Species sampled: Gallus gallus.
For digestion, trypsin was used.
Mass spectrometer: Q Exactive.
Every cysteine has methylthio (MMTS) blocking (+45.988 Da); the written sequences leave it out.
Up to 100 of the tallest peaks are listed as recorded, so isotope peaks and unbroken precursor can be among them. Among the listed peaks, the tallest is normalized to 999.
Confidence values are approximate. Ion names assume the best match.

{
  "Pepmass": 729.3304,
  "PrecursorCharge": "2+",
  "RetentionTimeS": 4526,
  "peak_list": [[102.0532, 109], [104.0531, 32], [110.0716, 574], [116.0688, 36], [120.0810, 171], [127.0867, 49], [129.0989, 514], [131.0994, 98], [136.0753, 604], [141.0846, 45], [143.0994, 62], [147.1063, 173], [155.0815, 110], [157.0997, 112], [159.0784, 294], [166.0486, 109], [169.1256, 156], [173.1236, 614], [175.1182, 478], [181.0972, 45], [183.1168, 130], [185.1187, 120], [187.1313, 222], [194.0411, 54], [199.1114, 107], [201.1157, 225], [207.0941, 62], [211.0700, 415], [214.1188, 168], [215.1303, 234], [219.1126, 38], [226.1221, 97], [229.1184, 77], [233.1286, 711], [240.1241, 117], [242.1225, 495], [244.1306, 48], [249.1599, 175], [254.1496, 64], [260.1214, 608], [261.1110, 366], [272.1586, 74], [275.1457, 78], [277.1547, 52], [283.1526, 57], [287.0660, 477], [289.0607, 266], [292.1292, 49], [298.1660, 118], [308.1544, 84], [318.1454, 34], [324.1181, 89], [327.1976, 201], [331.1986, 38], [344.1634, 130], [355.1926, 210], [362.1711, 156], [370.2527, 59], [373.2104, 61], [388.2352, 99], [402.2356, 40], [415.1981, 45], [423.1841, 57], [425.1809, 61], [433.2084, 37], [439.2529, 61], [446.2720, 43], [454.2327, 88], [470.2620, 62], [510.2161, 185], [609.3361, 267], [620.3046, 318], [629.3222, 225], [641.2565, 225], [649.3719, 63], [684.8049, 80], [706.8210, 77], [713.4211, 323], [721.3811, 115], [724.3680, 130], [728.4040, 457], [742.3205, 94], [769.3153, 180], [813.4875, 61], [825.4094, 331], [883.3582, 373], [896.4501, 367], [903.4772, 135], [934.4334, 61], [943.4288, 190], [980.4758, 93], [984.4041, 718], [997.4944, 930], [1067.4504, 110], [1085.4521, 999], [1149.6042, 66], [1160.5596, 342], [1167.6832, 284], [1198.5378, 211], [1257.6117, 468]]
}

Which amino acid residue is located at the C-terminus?
Arginine [R].

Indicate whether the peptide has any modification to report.
Modifications to report: none.

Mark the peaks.
M immonium (104.0531); b2 (159.0784); y1 (175.1182); int GTL-H2O (254.1496); b3 (260.1214); int GTL (272.1586); int MSV (318.1454); y2 (324.1181); b4 (373.2104); y3 (423.1841); y4 (510.2161); y5 (641.2565); y6 (769.3153); y7 (883.3582); y8 (984.4041); y9-H2O (1067.4504); y9 (1085.4521); y10 (1198.5378)

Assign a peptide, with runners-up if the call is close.
TGTLTTNQMSVCR
Assignment confidence: 0.99

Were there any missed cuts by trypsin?
There are none.

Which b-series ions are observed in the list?
b2, b3 and b4.